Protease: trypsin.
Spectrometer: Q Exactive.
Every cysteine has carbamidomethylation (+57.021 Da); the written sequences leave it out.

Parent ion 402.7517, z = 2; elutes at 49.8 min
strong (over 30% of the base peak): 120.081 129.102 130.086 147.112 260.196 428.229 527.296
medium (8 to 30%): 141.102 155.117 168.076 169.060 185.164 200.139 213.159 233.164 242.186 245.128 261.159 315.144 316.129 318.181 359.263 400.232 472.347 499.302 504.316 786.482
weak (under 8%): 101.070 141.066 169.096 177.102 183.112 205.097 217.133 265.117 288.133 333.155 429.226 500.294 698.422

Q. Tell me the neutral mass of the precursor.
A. Take the m/z, subtract 1.00728, multiply what remains by 2, and you get 803.489 Da.

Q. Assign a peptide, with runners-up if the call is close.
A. QGFLVIK (99%)

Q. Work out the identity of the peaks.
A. 147.112 -> y1; 260.196 -> y2; 359.263 -> y3; 472.347 -> y4; 333.155 -> b3; 129.102 -> y1-H2O; 130.086 -> y1-NH3; 242.186 -> y2-H2O; 168.076 -> b2-H2O; 169.060 -> b2-NH3; 315.144 -> b3-H2O; 316.129 -> b3-NH3; 428.229 -> b4-H2O; 527.296 -> b5-H2O; 101.070 -> a1; 177.102 -> internal-GF-CO; 185.164 -> internal-LV-CO; 205.097 -> internal-GF; 213.159 -> internal-LV; 233.164 -> internal-FL-CO; 261.159 -> internal-FL; 318.181 -> internal-GFL; 120.081 -> Imm-F